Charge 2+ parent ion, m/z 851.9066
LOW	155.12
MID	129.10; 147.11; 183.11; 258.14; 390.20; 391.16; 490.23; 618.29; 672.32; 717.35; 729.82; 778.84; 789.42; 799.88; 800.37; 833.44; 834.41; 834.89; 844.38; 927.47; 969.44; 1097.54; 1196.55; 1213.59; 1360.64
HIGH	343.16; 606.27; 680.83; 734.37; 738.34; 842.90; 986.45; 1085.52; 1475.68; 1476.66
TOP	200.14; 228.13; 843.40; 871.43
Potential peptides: {"NIDFQVDHKSENEK": "very high, 99%"}
Molecular formula: C72H111N21O27; Calculated monoisotopic mass: 1701.7958 Da; Matched intensity: 85%; Bonds covered: 10 of 13; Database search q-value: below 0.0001; Protein match: Apolipophorins (100120378, A0A7M7G5E8); Residues: 1845-1858
Fragment ions: 129.10 = y1-H2O | 147.11 = y1 | 200.14 = a2 | 228.13 = b2 | 258.14 = y2-H2O | 343.16 = b3 | 390.20 = y3 | 391.16 = int. DFQ | 490.23 = b4 | 606.27 = y5 | 618.29 = b5 | 672.32 = y11-NH3++ | 680.83 = y11++ | 717.35 = b6 | 729.82 = y12-NH3++ | 734.37 = y6 | 738.34 = y12++ | 842.90 = prec-H2O++ | 843.40 = prec-NH3++ | 871.43 = y7 | 969.44 = b8 | 986.45 = y8 | 1085.52 = y9 | 1097.54 = b9 | 1196.55 = y10-NH3 | 1213.59 = y10 | 1360.64 = y11 | 1475.68 = y12

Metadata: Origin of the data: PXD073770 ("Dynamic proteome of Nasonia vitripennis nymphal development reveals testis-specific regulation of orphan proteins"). The sample was obtained from Nasonia vitripennis. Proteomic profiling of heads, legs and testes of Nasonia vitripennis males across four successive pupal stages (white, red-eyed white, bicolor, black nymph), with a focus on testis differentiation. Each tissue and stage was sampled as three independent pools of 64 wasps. Protein digestion was performed with trypsin. Spectra were acquired on Q Exactive HF.